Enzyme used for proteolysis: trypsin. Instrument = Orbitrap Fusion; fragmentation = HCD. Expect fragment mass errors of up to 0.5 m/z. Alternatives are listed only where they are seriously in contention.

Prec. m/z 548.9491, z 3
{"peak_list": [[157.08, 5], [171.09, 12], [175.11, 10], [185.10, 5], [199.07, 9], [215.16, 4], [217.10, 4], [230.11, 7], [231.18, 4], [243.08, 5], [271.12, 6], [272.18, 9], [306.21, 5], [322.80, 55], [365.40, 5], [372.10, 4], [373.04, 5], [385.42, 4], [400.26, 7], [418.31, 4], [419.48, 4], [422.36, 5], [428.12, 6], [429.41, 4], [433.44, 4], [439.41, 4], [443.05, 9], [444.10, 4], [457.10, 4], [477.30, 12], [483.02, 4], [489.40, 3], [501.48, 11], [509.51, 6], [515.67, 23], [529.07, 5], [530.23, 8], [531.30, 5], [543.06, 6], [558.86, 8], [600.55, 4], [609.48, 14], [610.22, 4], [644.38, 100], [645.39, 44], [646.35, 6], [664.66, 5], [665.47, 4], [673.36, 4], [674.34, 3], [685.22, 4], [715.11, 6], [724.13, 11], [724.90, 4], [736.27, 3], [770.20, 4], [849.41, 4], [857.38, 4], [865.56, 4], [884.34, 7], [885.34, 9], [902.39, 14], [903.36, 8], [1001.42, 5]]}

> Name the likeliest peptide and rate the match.
M[+15.9949]GRAGPRSTADTRPR
How sure: secure, 99%

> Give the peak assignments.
{"y1": 175.11, "y2": 272.18, "y3": 428.12, "y5": 644.38, "y5++": 322.80, "y9++": 530.23, "b10": 1001.42, "b10++": 501.48, "b11++": 558.86, "b12++": 609.48, "y1-H2O": 157.08, "y8-H2O": 885.34, "y5 isotope": 645.39}

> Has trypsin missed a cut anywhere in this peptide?
2, C-terminal to R3 and R7.